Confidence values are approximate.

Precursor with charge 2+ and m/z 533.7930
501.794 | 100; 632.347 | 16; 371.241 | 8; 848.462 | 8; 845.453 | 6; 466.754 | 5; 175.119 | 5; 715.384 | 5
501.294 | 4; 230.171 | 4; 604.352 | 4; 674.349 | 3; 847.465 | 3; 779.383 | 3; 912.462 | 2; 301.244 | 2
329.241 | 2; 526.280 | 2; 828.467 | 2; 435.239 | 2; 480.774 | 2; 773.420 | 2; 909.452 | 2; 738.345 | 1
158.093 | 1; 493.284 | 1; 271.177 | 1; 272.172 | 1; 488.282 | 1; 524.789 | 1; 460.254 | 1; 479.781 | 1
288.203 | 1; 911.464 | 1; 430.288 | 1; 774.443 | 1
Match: [TMT6plex]-VTSDM[Oxidation]LR [near certain]
Formula: C41[13C]4H80N11[15N]O15S
Precursor error: +2.2 ppm
Explained intensity: 78%
Bonds covered: 5 of 6
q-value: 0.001
Precursor neutral mass: 1065.571 Da
Order taken from the database: S3-D4
Peak assignments: {"158.093": "y_1-NH3", "175.119": "y_1", "230.171": "cleaved tag", "271.177": "y_2-NH3", "288.203": "y_2", "301.244": "a_1", "329.241": "b_1", "371.241": "y_3-CH4SO", "430.288": "b_2", "435.239": "y_3", "501.794": "parent-CH4SO²⁺", "524.789": "parent-H2O²⁺", "604.352": "a_4", "632.347": "b_4", "674.349": "y_6-CH4SO", "715.384": "b_5-CH4SO", "738.345": "y_6", "779.383": "b_5", "828.467": "b_6-CH4SO"}

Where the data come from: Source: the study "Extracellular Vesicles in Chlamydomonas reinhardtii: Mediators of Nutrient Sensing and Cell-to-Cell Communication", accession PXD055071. Species: Chlamydomonas reinhardtii. Sample details: material: extracellular vesicles from culture medium. Proteins were proteolysed with trypsin. Instrument = Orbitrap Fusion; fragmentation = HCD.